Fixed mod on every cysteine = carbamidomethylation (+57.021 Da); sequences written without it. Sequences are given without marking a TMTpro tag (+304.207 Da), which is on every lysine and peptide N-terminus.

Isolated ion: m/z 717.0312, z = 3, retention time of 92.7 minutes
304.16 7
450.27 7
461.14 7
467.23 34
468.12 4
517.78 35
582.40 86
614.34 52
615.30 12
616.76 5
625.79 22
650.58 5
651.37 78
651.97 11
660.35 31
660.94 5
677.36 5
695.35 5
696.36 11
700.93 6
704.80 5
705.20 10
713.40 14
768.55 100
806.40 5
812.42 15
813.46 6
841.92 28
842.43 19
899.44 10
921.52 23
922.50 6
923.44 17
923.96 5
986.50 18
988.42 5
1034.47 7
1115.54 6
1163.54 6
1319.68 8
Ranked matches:
1. ICVEDLESSVVFYER 99%
PTMs: only the fixed ones | Molecular formula: C89[13C]7H150N20[15N]2O31S | Calculated monoisotopic mass: 2148.0734 Da | Matched intensity: 78% | Residues whose order the peaks leave open: I1-V3, E14-R15
Annotated peaks:
304.16 y(2)
467.23 y(3)
614.34 y(4)
713.40 y(5)
812.42 y(6)
899.44 y(7)
986.50 y(8)
1115.54 y(9)
677.36 b(3)
806.40 b(4)
921.52 b(5)
1034.47 b(6)
517.78 b(6)++
1163.54 b(7)
582.40 b(7)++
625.79 b(8)++
768.55 b(11)++
841.92 b(12)++
923.44 b(13)++
695.35 y(5)-H2O
696.36 y(5)-NH3
616.76 b(8)-H2O++
1319.68 b(9)-H2O
660.35 b(9)-H2O++
468.12 y(3) isotope
615.30 y(4) isotope
813.46 y(6) isotope
922.50 b(5) isotope

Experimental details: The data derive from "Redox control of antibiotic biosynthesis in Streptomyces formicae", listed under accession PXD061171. Biological source: Streptomyces formicae. Sample conditions: material: whole-cell biomass; medium: SFM agar; time: 5 days growth. Digestion: trypsin. The spectra come from Orbitrap Eclipse, and fragmentation was by CID. MS2 resolution: low (0.5 m/z tolerance).